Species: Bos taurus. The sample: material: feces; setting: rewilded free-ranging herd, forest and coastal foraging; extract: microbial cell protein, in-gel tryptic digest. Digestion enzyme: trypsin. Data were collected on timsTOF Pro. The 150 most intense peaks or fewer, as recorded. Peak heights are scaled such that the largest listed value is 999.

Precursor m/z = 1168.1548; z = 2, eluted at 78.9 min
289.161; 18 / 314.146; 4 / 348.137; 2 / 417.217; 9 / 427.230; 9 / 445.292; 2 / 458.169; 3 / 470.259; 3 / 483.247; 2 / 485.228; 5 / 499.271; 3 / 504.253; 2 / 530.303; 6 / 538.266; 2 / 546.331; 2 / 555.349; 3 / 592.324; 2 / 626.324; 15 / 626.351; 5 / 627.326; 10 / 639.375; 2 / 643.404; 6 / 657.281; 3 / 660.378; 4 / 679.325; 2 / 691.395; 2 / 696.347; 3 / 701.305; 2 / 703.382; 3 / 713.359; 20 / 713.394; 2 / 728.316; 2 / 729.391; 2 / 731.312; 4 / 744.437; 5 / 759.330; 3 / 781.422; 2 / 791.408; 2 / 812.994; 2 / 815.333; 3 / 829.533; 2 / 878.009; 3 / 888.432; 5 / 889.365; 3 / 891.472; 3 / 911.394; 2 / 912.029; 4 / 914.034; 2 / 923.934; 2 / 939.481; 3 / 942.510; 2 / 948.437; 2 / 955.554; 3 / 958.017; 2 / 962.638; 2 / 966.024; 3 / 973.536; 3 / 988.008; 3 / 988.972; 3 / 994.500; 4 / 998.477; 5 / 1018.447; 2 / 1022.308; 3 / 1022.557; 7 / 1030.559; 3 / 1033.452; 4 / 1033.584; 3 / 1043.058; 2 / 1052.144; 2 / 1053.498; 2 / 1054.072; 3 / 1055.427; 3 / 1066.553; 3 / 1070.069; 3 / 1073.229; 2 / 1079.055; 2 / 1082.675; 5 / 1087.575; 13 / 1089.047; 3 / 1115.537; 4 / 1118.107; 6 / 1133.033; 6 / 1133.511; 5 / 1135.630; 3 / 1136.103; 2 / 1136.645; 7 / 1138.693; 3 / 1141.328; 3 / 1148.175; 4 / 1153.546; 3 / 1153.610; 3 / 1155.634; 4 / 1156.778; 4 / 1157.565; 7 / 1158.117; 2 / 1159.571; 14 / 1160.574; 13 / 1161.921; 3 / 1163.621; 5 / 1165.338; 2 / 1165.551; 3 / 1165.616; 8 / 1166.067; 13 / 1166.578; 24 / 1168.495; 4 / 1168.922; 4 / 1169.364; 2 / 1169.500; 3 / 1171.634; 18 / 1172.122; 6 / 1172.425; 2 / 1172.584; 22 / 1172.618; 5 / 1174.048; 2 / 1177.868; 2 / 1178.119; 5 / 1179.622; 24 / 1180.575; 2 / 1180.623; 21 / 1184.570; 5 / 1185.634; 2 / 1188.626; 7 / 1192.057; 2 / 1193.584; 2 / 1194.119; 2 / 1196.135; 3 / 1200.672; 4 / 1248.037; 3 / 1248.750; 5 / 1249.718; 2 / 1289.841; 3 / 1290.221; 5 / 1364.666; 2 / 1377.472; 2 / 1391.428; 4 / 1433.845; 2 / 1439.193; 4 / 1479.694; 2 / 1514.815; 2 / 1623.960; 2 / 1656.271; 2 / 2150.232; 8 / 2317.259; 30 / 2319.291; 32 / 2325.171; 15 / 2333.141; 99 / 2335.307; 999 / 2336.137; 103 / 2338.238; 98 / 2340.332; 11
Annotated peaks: 289.161 y2, 314.146 b3, 417.217 y3, 427.230 b4, 530.303 y4, 592.324 y12-NH3^2, 626.324 b6, 626.351 y5-NH3, 627.326 b6+i, 713.359 b7, 744.437 y6, 891.472 b9-H2O, 973.536 y9, 1022.557 b10, 1030.559 y10, 1087.575 y11, 1135.630 b11, 1200.672 y12, 1248.750 b12, 2150.232 y21, 2335.307 parent
Sequence: NAQIAQSPVLLLGGAASTLLQNR 0.60; other 0.40